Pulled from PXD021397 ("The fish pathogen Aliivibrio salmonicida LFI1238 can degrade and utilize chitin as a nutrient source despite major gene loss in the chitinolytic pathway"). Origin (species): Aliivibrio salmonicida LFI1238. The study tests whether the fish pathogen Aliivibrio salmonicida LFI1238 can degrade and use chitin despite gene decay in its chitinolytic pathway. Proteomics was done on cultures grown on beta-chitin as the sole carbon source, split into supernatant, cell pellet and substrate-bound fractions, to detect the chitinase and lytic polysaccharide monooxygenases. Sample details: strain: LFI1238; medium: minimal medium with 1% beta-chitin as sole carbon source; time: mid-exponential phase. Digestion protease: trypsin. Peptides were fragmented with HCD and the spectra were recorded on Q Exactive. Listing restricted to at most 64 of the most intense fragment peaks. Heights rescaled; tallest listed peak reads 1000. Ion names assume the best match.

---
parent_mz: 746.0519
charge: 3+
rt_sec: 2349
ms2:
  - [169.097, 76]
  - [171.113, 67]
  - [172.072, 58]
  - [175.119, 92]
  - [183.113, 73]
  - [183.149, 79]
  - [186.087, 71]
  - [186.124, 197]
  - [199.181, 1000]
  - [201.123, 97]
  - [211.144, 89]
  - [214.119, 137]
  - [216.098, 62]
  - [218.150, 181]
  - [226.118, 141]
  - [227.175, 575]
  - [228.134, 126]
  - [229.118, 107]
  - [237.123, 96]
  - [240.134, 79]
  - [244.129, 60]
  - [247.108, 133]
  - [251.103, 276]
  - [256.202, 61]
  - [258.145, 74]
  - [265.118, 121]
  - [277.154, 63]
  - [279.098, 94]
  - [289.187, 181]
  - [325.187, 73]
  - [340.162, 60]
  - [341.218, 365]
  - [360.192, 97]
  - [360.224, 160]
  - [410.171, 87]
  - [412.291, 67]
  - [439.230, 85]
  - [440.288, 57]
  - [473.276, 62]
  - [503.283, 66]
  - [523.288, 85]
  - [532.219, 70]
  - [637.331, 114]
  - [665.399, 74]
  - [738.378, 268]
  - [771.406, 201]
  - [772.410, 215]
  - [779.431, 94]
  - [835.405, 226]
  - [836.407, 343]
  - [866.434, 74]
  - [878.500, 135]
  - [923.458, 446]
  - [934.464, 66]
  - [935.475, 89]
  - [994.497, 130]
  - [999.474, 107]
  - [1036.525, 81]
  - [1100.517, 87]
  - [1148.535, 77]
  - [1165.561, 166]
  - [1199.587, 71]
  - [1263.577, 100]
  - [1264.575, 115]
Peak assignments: {"218.150": "y2+ +AK", "289.187": "y3+ +A", "360.224": "y4+ +A", "523.288": "y5+ +Y", "637.331": "y6+ +N", "738.378": "y7+ +T", "866.434": "y8+ +Q", "923.458": "y9+ +G", "994.497": "y10+ +A", "1165.561": "y12+ +GN", "227.175": "b2+ +II", "341.218": "b3+ +N", "440.288": "b4+ +V", "201.123": "y2-NH3+", "1148.535": "y12-NH3+", "665.399": "b7-H2O+", "199.181": "a2+", "412.291": "a4+", "172.072": "GN internal", "186.087": "NA internal", "186.124": "NV-CO internal", "214.119": "NV internal", "216.098": "TN internal", "226.118": "VGS-H2O internal", "228.134": "IN internal", "240.134": "VGT-H2O internal", "244.129": "VGS internal", "258.145": "VGT internal"}
Assignment: IINVGSVVGTMGNAGQTNYAAAK [0.99]
Mods: none
Chemical formula: C95H158N28O32S
Mass error: +0.9 ppm
Backbone bonds with an ion: 13 of 22
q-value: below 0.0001
Neutral mass: 2235.134 Da
Order not shown by the fragments: G5-M11, G12-N13, A22-K23